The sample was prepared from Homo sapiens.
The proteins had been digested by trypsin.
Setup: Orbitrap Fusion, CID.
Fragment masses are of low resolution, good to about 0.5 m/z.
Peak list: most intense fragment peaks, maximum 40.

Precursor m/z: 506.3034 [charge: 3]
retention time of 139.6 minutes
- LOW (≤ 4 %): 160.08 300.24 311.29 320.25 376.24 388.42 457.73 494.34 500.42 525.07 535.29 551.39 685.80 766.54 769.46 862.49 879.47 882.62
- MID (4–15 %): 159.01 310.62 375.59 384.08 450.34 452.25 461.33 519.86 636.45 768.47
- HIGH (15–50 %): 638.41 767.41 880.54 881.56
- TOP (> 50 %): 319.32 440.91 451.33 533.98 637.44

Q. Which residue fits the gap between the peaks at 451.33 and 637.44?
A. It works out to 186.11, which fits tryptophan (W) (residue mass 186.08).

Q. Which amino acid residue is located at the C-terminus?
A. Lysine [K].

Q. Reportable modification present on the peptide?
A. Yes, a TMTpro tag on the N-terminus and a TMTpro tag on K7.

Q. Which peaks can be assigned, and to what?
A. 451.33 -> y1+ +K(+304.21) | 637.44 -> y2+ +W | 319.32 -> y2++ | 879.47 -> y4+ +EL | 551.39 -> b2+ +(+304.21)-FV | 767.41 -> b4+ +SE | 384.08 -> b4++ | 880.54 -> b5+ +L | 440.91 -> b5++ | 533.98 -> b6++ +W | 159.01 -> immonium W | 768.47 -> b4+ M+1 | 881.56 -> b5+ M+1

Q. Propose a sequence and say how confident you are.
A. (+304.21)-FVSELWK(+304.21) - high

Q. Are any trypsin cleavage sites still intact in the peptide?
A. No site was missed.